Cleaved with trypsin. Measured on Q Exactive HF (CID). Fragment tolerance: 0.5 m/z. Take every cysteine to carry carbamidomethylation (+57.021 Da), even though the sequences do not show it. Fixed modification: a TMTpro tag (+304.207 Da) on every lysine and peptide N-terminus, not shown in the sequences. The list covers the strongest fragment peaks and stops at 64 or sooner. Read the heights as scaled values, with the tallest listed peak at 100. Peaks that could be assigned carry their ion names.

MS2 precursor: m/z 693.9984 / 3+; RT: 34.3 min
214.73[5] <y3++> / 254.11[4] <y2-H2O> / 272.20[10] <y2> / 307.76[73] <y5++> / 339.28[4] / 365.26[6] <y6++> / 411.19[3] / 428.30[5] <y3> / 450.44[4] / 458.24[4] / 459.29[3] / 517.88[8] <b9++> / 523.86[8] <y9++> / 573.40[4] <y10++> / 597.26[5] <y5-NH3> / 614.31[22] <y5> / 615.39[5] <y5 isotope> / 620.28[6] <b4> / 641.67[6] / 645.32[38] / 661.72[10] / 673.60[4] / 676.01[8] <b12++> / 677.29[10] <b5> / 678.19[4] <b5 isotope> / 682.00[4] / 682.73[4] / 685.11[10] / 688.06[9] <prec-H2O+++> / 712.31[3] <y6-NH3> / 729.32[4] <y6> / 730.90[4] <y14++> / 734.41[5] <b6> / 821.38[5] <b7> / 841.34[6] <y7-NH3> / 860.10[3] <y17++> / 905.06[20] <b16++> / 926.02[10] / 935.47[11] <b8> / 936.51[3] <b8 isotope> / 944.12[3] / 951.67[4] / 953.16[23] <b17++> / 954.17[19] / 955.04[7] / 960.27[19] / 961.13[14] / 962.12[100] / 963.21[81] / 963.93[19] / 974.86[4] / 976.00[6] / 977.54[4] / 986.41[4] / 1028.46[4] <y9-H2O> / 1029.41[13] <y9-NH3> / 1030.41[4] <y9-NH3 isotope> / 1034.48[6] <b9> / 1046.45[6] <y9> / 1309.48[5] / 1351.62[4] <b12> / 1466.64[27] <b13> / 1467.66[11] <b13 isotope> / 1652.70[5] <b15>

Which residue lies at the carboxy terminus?
Arginine (R).

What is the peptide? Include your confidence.
GGSNGGSNVGMEDGERPR
P(correct): 99%
Not ruled out: -

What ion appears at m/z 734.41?
m/z 734.41 is b6: the first 6 residues (GGSNGG), charge 1+.

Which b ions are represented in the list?
b4, b5, b6, b7, b8, b9, b12, b13, b15, b16 and b17.

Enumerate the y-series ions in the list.
y2, y3, y5, y6, y9, y10, y14 and y17.